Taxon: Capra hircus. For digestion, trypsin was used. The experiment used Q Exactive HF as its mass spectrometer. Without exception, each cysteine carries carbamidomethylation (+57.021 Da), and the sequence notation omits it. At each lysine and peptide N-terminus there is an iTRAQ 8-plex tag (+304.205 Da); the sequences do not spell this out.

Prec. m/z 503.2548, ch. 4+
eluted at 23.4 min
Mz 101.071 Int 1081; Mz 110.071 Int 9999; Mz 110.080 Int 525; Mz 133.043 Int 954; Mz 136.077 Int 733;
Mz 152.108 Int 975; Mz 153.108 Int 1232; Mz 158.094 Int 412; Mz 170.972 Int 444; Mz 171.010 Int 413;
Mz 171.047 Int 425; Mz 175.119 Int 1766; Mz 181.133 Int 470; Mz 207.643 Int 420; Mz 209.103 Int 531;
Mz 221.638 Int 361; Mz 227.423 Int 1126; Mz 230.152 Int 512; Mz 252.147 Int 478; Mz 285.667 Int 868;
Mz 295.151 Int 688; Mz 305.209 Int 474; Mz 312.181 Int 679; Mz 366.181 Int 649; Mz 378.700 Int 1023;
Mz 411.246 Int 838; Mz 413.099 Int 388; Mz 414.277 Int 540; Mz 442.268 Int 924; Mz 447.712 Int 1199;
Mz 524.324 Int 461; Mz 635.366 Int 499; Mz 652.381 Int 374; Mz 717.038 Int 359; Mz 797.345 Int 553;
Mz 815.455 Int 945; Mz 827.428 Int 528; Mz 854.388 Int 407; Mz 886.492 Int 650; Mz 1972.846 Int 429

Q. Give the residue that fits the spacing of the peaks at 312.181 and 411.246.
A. Measured gap 99.065 versus residue mass 99.068: a match to valine (V).

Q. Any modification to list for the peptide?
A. None to report.

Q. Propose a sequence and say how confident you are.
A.
1) HQADACHAYQIVHR (confident)

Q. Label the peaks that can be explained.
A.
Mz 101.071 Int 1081 [Q immonium]; Mz 110.071 Int 9999 [H immonium]; Mz 110.080 Int 525 [n/a]; Mz 133.043 Int 954 [C(cam) immonium]; Mz 136.077 Int 733 [Y immonium];
Mz 152.108 Int 975 [n/a]; Mz 153.108 Int 1232 [n/a]; Mz 158.094 Int 412 [y1-NH3]; Mz 170.972 Int 444 [n/a]; Mz 171.010 Int 413 [n/a];
Mz 171.047 Int 425 [n/a]; Mz 175.119 Int 1766 [y1]; Mz 181.133 Int 470 [n/a]; Mz 207.643 Int 420 [n/a]; Mz 209.103 Int 531 [int HA];
Mz 221.638 Int 361 [b1²⁺]; Mz 227.423 Int 1126 [n/a]; Mz 230.152 Int 512 [n/a]; Mz 252.147 Int 478 [n/a]; Mz 285.667 Int 868 [b2²⁺];
Mz 295.151 Int 688 [y2-NH3]; Mz 305.209 Int 474 [cleaved tag]; Mz 312.181 Int 679 [y2]; Mz 366.181 Int 649 [n/a]; Mz 378.700 Int 1023 [b4²⁺];
Mz 411.246 Int 838 [y3]; Mz 413.099 Int 388 [n/a]; Mz 414.277 Int 540 [a1]; Mz 442.268 Int 924 [b1]; Mz 447.712 Int 1199 [n/a];
Mz 524.324 Int 461 [y4]; Mz 635.366 Int 499 [y5-NH3]; Mz 652.381 Int 374 [y5]; Mz 717.038 Int 359 [n/a]; Mz 797.345 Int 553 [n/a];
Mz 815.455 Int 945 [y6]; Mz 827.428 Int 528 [b5]; Mz 854.388 Int 407 [n/a]; Mz 886.492 Int 650 [y7]; Mz 1972.846 Int 429 [n/a]

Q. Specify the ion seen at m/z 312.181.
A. The peak at m/z 312.181 comes from y2, that is, the last 2 residues (HR), charge 1+.

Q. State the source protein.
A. Legumain (LGMN, A0A452FXU3), residues 45 to 58 (not unique: other genes encoding it, 3).

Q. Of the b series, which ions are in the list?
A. b1, b2, b4 and b5.